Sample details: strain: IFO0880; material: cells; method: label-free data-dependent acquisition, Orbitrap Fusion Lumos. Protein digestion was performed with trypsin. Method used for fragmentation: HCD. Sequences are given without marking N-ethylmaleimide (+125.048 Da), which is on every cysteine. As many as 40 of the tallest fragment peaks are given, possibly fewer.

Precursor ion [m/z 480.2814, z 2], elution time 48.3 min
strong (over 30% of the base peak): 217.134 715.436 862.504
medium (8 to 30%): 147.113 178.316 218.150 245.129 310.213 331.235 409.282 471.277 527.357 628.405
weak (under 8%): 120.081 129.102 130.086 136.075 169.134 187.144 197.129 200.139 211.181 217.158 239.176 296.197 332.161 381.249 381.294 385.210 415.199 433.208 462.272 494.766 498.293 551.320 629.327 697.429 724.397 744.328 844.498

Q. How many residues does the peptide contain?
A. 9 residues in total.

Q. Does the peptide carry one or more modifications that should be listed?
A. Modifications to report: none.

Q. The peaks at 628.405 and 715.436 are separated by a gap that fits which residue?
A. Between the peaks lies a gap of 87.031, matching serine (S), for which the residue mass is 87.032.

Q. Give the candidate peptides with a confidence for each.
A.
  PFSTPVLAK - almost certain, 99%

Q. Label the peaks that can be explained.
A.
y1: 147.113
y2: 218.150
y3: 331.235
y5: 527.357
y6: 628.405
y7: 715.436
y8: 862.504
b2: 245.129
b3: 332.161
b4: 433.208
b6: 629.327
y1-H2O: 129.102
y1-NH3: 130.086
y2-H2O: 200.139
y7-H2O: 697.429
y8-H2O: 844.498
b4-H2O: 415.199
b7-H2O: 724.397
a2: 217.134
prec-H2O++: 471.277
internal PV-CO: 169.134
internal PV: 197.129
internal PVL: 310.213
internal PVLA: 381.249
internal STPV: 385.210
imm. F: 120.081

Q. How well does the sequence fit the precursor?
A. The calculated m/z equals 480.2817; accordingly, the error equals -0.5 ppm.

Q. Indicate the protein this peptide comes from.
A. Mitogen-activated protein kinase (Rt10032_c15g5435, A0A511KM18, Rhodotorula toruloides), residues 54 to 62; number of other genes with the same peptide: 1.